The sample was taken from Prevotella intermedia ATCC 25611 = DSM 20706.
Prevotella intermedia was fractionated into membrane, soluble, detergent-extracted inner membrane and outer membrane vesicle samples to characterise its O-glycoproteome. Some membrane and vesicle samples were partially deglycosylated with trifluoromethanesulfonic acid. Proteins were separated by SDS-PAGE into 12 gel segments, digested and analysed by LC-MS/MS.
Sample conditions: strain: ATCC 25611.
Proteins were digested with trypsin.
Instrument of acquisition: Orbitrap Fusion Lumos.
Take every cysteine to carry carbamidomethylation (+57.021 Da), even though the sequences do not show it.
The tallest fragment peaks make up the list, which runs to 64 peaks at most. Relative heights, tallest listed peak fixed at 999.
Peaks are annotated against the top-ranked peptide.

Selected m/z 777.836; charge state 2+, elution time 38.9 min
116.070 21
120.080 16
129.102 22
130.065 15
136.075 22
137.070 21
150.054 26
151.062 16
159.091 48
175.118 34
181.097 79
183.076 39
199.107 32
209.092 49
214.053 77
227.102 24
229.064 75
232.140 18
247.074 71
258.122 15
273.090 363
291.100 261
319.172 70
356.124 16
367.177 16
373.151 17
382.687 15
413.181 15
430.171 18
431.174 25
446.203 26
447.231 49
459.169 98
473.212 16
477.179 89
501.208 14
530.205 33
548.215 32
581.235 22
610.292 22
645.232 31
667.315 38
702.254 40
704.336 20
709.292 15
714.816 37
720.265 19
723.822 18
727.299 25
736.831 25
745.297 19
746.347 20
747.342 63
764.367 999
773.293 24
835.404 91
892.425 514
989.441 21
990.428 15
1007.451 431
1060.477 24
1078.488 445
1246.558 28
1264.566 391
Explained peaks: {"116.07": "a1", "136.08": "imm Y", "159.09": "imm W", "175.12": "y1", "227.10": "b2-CH4SO", "232.14": "y2", "258.12": "internal WA", "273.09": "b2-H2O", "291.10": "b2", "319.17": "y3", "373.15": "internal WAD", "382.69": "y7²⁺", "413.18": "b3-CH4SO", "430.17": "internal WADG", "446.20": "internal PGYQ", "447.23": "y4", "459.17": "b3-H2O", "477.18": "b3", "530.21": "b4-H2O", "548.22": "b4", "610.29": "y5", "645.23": "b5-H2O", "667.32": "y6", "702.25": "b6-H2O", "720.27": "b6", "727.30": "b7-CH4SO", "747.34": "y7-NH3", "764.37": "y7", "773.29": "b7-H2O", "835.40": "y8", "892.43": "y9", "989.44": "y10-H2O", "990.43": "y10-NH3", "1007.45": "y10", "1060.48": "y11-H2O", "1078.49": "y11", "1246.56": "y12-H2O", "1264.57": "y12"}
ID: (+42.01)-TM(+15.99)WADGAPGYQSGR (0.85)
Matched intensity: 85%; Bond coverage: 12 of 13; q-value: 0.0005; Residues the ladder does not order: T1-M2